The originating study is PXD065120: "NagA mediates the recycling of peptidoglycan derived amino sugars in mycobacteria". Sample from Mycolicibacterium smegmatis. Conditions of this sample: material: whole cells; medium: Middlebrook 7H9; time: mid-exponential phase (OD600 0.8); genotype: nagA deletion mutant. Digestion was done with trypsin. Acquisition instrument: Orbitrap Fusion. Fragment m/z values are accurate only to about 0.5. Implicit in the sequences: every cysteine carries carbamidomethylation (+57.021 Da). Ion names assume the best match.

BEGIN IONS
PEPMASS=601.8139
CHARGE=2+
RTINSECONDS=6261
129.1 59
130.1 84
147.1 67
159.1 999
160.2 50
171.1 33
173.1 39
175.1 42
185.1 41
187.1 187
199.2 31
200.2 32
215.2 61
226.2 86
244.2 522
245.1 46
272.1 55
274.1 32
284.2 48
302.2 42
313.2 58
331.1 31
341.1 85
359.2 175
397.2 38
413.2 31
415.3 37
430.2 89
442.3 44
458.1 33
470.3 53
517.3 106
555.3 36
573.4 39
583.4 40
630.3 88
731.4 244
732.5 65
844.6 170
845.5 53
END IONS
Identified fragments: {"y1 +K": 147.1, "y2 +P": 244.2, "y3 +W": 430.2, "y4 +S": 517.3, "y5 +L": 630.3, "y6 +T": 731.4, "y7 +L": 844.6, "b2 +DG": 173.1, "b3 +W": 359.2, "b5 +LT": 573.4, "y1-18": 129.1, "y1-17": 130.1, "y2-18": 226.2, "y3-17": 413.2, "b3-18": 341.1, "b5-18": 555.3, "a3": 331.1, "immonium W": 159.1, "y6 13C": 732.5, "y7 13C": 845.5}
Putative peptide: DGWLTLSWPK (confidence 99%)
PTMs: none
Formula: C58H83N13O15
Calculated mass: 1201.6132 Da
Protein match: Acyl-CoA dehydrogenase (MSMEG_5906, A0R4P4)
Location: 55-64
Taxon: Mycolicibacterium smegmatis